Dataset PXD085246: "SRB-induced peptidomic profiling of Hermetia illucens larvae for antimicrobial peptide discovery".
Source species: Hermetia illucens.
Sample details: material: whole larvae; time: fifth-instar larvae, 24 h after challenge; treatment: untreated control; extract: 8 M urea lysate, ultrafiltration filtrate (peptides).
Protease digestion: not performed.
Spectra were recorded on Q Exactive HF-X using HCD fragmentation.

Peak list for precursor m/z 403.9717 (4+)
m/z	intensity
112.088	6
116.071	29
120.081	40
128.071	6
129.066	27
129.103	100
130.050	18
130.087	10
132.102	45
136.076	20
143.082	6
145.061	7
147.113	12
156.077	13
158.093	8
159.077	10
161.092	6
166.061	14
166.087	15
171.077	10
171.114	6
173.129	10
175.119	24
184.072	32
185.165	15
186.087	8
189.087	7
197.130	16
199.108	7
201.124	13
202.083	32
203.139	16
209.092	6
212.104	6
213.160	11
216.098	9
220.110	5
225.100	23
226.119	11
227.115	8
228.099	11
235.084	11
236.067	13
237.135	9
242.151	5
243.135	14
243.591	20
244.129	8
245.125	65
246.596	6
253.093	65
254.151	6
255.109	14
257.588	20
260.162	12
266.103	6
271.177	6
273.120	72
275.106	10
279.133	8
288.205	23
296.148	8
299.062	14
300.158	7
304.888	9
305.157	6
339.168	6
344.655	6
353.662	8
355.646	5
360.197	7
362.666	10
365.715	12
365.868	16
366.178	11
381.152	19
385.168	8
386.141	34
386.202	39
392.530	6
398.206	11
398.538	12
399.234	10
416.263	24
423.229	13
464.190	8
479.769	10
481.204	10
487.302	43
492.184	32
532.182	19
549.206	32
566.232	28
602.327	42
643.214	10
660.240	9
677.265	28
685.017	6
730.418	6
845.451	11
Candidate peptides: {"ALVAADNIDKDAQIR": "strong, 90%"}
Modifications: none
Formula: C68H117N21O24
Precursor mass error: -0.2 ppm
Protein's organism: Hermetia illucens
Stretches of unproven order: A1-N7
Fragment annotation: {"487.30": "y4", "602.33": "y5", "416.26": "y3", "175.12": "y1", "288.21": "y2", "423.23": "y7++", "365.72": "y6++", "845.45": "y7", "479.77": "y8++", "399.23": "y3-NH3", "158.09": "y1-NH3", "112.09": "Imm-R-NH3", "730.42": "y6", "271.18": "y2-NH3"}